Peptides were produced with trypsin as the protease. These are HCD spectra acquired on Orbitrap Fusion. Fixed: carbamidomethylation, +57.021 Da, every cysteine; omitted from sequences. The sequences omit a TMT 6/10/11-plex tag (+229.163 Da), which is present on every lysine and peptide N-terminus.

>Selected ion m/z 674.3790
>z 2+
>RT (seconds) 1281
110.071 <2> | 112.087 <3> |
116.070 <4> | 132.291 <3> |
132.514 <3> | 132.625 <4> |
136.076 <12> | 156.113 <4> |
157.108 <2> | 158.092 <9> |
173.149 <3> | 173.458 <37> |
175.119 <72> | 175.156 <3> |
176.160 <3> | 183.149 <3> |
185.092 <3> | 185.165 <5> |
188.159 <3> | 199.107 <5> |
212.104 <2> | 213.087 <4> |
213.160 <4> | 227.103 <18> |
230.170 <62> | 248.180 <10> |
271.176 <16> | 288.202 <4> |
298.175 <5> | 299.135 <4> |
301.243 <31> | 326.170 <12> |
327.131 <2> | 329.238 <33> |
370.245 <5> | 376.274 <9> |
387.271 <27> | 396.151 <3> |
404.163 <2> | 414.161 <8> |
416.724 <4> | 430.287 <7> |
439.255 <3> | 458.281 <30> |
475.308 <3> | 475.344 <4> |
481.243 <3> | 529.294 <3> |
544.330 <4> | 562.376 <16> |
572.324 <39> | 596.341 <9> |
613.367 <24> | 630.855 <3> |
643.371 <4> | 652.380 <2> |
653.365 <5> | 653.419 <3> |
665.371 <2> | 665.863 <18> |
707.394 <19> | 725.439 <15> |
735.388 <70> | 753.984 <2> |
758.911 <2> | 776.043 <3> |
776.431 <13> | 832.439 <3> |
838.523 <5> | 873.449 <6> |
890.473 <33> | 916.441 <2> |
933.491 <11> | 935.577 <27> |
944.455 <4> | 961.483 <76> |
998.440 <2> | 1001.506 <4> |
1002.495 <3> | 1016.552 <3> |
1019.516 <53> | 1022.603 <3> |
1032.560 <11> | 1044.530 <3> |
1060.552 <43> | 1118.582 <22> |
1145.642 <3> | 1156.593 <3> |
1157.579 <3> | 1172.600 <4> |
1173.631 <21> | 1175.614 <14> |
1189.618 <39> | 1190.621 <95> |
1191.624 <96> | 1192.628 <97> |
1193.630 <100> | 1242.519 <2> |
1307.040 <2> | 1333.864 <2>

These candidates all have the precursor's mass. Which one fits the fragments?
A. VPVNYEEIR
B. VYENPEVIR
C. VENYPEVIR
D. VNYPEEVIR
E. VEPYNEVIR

C, sequence VENYPEVIR. In terms of matched b and y ions, the counts are 6 for A, 11 for B, 15 for C, 9 for D and 11 for E.

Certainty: confident, 99%
Explained peaks: R-NH3 immonium (112.087), Y immonium (136.076), y1-H2O (157.108), y1-NH3 (158.092), y1 (175.119), internal VI-CO (185.165), internal PE-CO (199.107), internal VI (213.160), internal PE (227.103), intact tag (230.170), y2-NH3 (271.176), y2 (288.202), a1 (301.243), internal PEV (326.170), b1 (329.238), y3-NH3 (370.245), y3 (387.271), a2 (430.287), internal PEVI (439.255), b2 (458.281), a3 (544.330), b3 (572.324), y5-NH3 (596.341), y5 (613.367), precursor-H2O^2+ (665.371), precursor-NH3^2+ (665.863), a4 (707.394), b4 (735.388), y6 (776.431), b5 (832.439), y7-NH3 (873.449), y7 (890.473), a6 (933.491), b6-NH3 (944.455), b6 (961.483), y8-H2O (1001.506), y8-NH3 (1002.495), y8 (1019.516), a7 (1032.560), b7 (1060.552), a8 (1145.642), b8 (1173.631)